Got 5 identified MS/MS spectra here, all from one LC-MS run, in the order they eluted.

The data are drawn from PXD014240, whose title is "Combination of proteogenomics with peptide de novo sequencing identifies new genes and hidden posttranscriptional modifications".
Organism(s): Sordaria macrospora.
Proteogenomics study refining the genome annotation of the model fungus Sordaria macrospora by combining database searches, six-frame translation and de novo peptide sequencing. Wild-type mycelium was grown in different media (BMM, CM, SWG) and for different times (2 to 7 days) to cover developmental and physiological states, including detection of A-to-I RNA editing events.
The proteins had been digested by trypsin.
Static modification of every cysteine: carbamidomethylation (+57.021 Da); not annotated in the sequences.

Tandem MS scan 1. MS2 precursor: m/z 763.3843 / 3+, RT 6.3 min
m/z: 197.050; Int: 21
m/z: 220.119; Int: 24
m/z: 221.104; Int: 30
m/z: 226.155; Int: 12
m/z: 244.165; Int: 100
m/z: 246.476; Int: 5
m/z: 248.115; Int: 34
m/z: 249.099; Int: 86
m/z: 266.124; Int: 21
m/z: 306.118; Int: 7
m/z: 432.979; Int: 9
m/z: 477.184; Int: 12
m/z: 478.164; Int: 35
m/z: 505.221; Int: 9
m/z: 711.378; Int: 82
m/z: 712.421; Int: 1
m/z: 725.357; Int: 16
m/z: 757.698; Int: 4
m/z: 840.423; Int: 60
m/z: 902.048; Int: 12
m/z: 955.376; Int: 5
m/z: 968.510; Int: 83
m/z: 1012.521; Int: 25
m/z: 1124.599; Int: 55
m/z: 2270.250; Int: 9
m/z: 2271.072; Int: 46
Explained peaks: [(244.165, "y_2"), (249.099, "b_2-NH3"), (968.510, "y_9"), (711.378, "y_7"), (840.423, "y_8"), (1124.599, "y_11"), (478.164, "b_5-NH3"), (248.115, "b_2-H2O"), (266.124, "b_2"), (725.357, "y_14-NH3 2+"), (226.155, "y_2-H2O"), (477.184, "b_5-H2O"), (306.118, "b_3-NH3"), (757.698, "precursor-NH3 3+")]
Proposed peptide: QHGGDAGKAENVGVKEPQNGAPK - 90%

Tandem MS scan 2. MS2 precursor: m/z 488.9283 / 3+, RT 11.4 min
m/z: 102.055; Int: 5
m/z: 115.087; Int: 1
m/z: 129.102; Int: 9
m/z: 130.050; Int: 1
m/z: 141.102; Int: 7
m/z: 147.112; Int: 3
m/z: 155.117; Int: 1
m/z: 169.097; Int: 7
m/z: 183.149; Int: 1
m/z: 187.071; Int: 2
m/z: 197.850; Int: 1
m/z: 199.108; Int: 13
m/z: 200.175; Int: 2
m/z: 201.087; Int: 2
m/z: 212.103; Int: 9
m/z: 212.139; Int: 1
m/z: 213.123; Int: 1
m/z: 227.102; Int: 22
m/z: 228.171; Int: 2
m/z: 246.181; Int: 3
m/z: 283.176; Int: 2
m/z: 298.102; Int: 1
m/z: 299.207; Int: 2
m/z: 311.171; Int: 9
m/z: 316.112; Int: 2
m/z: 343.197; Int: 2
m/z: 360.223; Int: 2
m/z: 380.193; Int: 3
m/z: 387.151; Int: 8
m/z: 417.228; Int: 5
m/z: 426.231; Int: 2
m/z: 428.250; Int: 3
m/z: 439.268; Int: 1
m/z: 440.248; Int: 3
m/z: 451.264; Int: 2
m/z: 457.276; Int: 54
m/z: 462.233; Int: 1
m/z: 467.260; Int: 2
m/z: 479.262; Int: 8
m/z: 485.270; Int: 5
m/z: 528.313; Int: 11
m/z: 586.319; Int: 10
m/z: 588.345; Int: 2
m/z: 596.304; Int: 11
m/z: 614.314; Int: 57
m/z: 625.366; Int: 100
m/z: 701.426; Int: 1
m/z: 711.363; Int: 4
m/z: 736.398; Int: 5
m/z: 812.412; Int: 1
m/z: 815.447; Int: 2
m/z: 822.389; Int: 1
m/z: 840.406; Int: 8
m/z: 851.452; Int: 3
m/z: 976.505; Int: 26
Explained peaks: [(625.366, "y_6"), (614.314, "b_6"), (457.276, "y_4"), (227.102, "int(EP)"), (199.108, "int(EP-CO)"), (528.313, "y_5"), (596.304, "b_6-H2O"), (586.319, "a_6"), (311.171, "int(PNV)"), (129.102, "y_1-H2O"), (212.103, "int(PN)"), (840.406, "b_8"), (387.151, "int(AEGE)"), (479.262, "int(PAPNV)"), (141.102, "b_3-H2O 2+"), (169.097, "int(PA)"), (102.055, "imm E"), (736.398, "y_7-H2O"), (417.228, "y_8-H2O 2+"), (485.270, "b_5"), (711.363, "b_7"), (428.250, "b_4"), (246.181, "y_2"), (440.248, "y_4-NH3"), (851.452, "y_8"), (147.112, "y_1"), (380.193, "int(PAPN)"), (187.071, "int(EG)"), (299.207, "b_3"), (360.223, "y_3"), (228.171, "b_2"), (426.231, "y_8 2+"), (316.112, "int(EGE)"), (467.260, "b_5-H2O"), (343.197, "y_3-NH3"), (201.087, "int(AE)"), (200.175, "a_2"), (439.268, "y_4-H2O"), (822.389, "b_8-H2O"), (812.412, "a_8"), (298.102, "int(EGE-H2O)")]
Proposed peptide: KVAEGEPEPAPNVK - 99%

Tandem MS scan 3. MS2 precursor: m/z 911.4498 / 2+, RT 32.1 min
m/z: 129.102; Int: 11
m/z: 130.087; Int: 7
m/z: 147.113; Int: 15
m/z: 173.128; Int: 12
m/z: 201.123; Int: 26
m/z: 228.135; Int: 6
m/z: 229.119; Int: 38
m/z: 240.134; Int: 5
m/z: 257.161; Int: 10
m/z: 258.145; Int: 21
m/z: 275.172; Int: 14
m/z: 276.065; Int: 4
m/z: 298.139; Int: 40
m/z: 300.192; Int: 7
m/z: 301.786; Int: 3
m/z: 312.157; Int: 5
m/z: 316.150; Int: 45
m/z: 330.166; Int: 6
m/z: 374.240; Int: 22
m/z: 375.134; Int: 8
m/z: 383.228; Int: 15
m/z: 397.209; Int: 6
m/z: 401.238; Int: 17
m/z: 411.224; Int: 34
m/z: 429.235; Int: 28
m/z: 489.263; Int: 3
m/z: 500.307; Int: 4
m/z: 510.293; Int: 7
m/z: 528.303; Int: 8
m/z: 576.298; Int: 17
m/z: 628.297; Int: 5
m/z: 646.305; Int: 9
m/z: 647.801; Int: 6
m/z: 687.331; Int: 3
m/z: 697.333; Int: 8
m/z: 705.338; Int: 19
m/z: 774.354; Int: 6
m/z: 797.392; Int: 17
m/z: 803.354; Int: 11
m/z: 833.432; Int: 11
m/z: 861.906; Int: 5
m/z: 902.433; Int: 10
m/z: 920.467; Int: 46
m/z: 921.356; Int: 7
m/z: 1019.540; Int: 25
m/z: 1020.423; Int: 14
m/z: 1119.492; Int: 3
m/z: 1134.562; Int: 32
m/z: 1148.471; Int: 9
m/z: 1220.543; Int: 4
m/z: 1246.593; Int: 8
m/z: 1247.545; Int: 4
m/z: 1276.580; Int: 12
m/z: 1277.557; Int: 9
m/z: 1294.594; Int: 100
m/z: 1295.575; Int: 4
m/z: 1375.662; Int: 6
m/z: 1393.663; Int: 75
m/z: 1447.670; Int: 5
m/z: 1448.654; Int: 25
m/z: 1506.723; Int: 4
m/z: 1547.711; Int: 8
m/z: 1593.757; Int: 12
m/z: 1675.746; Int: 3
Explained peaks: [(1294.594, "y_11"), (1393.663, "y_12"), (920.467, "y_8"), (316.150, "b_3"), (298.139, "b_3-H2O"), (229.119, "b_2"), (411.224, "b_4-H2O"), (1134.562, "y_10"), (429.235, "b_4"), (201.123, "a_2"), (1019.540, "y_9"), (1448.654, "b_13"), (374.240, "y_3"), (258.145, "y_2-NH3"), (705.338, "y_6"), (401.238, "a_4"), (797.392, "y_14 2+"), (576.298, "y_5"), (147.113, "y_1"), (275.172, "y_2"), (1276.580, "y_11-H2O"), (1593.757, "y_14"), (833.432, "y_7"), (129.102, "y_1-H2O"), (803.354, "b_7"), (902.433, "b_8"), (257.161, "y_2-H2O"), (1277.557, "y_11-NH3"), (1547.711, "b_14"), (528.303, "b_5"), (1246.593, "b_11"), (697.333, "y_12 2+"), (375.134, "int(VCD)"), (300.192, "int(SIV)"), (510.293, "b_5-H2O"), (130.087, "y_1-NH3"), (774.354, "b_14 2+"), (1375.662, "y_12-H2O"), (647.801, "y_11 2+"), (330.166, "int(ESI)"), (228.135, "int(VQ)"), (312.157, "int(ESI-H2O)"), (861.906, "y_15 2+"), (1506.723, "y_13"), (500.307, "a_5"), (276.065, "int(CD)"), (489.263, "y_4"), (687.331, "y_6-H2O")]
Proposed peptide: VESIVCDVSKESDVQK - 99%

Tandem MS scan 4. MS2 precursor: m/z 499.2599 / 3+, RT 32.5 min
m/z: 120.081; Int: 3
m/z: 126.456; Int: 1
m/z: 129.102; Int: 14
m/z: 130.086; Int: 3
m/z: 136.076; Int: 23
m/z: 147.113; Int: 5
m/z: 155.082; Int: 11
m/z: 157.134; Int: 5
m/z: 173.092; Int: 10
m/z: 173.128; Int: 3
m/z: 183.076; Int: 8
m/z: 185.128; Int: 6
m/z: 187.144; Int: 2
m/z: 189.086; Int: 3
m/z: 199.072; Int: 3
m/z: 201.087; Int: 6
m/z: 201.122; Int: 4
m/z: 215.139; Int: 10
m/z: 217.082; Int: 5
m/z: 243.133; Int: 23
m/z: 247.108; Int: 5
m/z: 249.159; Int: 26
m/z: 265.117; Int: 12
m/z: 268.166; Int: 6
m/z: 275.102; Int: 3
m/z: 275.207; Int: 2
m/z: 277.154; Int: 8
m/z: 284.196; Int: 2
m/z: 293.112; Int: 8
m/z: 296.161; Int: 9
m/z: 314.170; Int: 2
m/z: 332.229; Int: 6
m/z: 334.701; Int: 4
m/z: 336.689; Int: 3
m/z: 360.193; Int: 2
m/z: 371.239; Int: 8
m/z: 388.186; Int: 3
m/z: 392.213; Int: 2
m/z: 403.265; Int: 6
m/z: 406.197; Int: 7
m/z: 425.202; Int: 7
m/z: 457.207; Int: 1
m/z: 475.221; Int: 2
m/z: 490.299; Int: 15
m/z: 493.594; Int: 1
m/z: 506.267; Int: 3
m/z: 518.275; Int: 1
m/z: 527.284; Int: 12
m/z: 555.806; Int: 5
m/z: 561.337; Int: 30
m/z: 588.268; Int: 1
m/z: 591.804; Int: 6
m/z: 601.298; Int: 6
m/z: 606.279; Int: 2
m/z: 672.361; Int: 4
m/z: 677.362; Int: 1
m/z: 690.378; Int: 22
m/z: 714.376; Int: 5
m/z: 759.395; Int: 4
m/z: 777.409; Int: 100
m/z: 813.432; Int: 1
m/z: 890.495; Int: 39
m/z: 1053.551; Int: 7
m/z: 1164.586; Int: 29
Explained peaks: [(777.409, "y_8"), (890.495, "y_9"), (561.337, "y_6"), (1164.586, "y_11-H2O"), (249.159, "int(YL-CO)"), (243.133, "int(LE)"), (136.076, "imm Y"), (690.378, "y_7"), (490.299, "y_5"), (129.102, "y_1-H2O"), (527.284, "y_10 2+"), (265.117, "int(EY-CO)"), (215.139, "int(LE-CO)"), (173.092, "a_2"), (296.161, "b_3-H2O"), (293.112, "int(EY)"), (277.154, "int(YL)"), (183.076, "b_2-H2O"), (1053.551, "y_10"), (406.197, "int(LEY)"), (425.202, "b_4-H2O"), (201.087, "b_2"), (332.229, "y_3"), (403.265, "y_4"), (185.128, "int(AL)"), (591.804, "y_11 2+"), (217.082, "int(SE)"), (147.113, "y_1"), (157.134, "int(AL-CO)"), (759.395, "y_8-H2O"), (672.361, "y_7-H2O"), (201.122, "int(LS)"), (388.186, "int(LEY-H2O)"), (189.086, "int(SE-CO)"), (173.128, "int(LS-CO)"), (130.086, "y_1-NH3"), (199.072, "int(SE-H2O)"), (336.689, "y_7-H2O 2+"), (275.102, "int(EY-H2O)"), (314.170, "b_3"), (275.207, "y_2"), (606.279, "b_5"), (518.275, "y_10-H2O 2+"), (588.268, "b_5-H2O")]
Proposed peptide: EALEYLSEASAGKK - 99%

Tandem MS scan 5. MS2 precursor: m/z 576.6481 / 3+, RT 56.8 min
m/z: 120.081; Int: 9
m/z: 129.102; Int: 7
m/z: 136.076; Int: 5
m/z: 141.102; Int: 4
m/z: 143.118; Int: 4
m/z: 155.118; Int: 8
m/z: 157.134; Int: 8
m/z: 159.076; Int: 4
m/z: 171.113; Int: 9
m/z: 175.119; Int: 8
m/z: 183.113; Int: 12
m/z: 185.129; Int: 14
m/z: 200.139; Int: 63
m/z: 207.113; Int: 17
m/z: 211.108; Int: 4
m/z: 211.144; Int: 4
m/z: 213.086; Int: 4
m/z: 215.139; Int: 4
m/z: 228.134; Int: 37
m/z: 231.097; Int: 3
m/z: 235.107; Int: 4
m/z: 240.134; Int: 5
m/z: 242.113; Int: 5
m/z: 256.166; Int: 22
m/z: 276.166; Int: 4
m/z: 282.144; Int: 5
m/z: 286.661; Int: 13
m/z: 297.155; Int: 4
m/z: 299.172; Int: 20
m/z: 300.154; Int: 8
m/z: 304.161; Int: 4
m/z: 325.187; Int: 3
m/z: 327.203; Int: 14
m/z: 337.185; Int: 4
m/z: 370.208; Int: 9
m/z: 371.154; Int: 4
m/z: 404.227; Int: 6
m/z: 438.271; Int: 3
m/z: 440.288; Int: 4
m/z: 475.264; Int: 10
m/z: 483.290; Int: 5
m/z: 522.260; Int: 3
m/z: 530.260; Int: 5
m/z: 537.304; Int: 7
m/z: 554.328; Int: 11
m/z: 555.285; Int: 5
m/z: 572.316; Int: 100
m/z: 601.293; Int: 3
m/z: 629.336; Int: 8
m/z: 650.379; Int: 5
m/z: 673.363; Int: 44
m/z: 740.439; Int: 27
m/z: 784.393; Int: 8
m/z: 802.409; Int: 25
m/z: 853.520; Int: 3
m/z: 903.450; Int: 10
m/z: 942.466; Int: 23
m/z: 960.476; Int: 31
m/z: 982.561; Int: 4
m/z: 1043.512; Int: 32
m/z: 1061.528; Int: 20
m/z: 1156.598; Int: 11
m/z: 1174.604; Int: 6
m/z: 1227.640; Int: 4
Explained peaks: [(572.316, "y_5"), (200.139, "a_2"), (673.363, "y_6"), (228.134, "b_2"), (1043.512, "y_10-H2O"), (960.476, "y_9"), (802.409, "y_7"), (942.466, "y_9-H2O"), (256.166, "int(LAA)"), (1061.528, "y_10"), (299.172, "b_3"), (327.203, "int(AALA)"), (185.129, "int(LA)"), (286.661, "y_5 2+"), (554.328, "b_6"), (903.450, "y_8"), (475.264, "y_4"), (370.208, "b_4"), (784.393, "y_7-H2O"), (175.119, "y_1"), (157.134, "int(LA-CO)"), (537.304, "b_6-NH3"), (1174.604, "y_11"), (404.227, "y_3"), (555.285, "y_5-NH3"), (282.144, "b_3-NH3"), (650.379, "b_7-NH3"), (483.290, "b_5"), (276.166, "y_2"), (215.139, "int(LT)"), (159.076, "int(TG)"), (211.108, "b_2-NH3"), (1227.640, "y_12-H2O"), (213.086, "int(TE-H2O)"), (297.155, "int(PAQ)"), (337.185, "y_6 2+"), (231.097, "int(TE)"), (522.260, "y_10-H2O 2+")]
Proposed peptide: NLAALALTGTETPAQTR - 99%